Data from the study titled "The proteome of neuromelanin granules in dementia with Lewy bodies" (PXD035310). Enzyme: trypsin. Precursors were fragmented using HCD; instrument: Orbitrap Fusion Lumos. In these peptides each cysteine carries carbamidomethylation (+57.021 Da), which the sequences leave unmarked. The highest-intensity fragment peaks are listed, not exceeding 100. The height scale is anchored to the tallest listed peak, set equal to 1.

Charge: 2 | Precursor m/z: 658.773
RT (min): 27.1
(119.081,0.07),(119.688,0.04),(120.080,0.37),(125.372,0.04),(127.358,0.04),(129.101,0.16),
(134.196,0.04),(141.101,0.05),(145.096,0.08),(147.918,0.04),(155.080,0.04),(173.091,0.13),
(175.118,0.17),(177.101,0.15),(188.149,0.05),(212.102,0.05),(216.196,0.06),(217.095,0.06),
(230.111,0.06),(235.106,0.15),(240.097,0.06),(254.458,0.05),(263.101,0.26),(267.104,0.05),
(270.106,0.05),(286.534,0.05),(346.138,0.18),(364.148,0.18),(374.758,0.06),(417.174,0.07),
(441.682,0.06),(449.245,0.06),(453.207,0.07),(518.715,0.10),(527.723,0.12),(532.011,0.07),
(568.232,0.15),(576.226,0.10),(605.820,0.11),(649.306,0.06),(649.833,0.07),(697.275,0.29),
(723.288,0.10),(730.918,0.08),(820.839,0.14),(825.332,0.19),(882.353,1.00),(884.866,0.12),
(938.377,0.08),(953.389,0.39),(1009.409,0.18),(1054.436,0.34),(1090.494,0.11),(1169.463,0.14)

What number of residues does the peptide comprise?
11 amino acid residues.

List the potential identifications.
FDTAGQEDYDR (confident)

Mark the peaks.
120.080 Imm-F
145.096 int(TA-CO)
155.080 int(TA-H2O)
173.091 int(TA)
175.118 y1
212.102 int(TAG-H2O)
230.111 int(TAG)
235.106 a2
263.101 b2
346.138 b3-H2O
364.148 b3
417.174 b4-H2O
441.682 y7^2+
453.207 y3
518.715 y9-H2O^2+
527.723 y9^2+
568.232 y4
576.226 y10-H2O^2+
697.275 y5
825.332 y6
882.353 y7
953.389 y8
1054.436 y9
1169.463 y10

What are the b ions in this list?
b2 and b3.

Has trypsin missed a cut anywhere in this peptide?
Missed sites: 0.

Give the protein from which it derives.
Cell division control protein 42 homolog (CDC42, P60953), residues 56 to 66.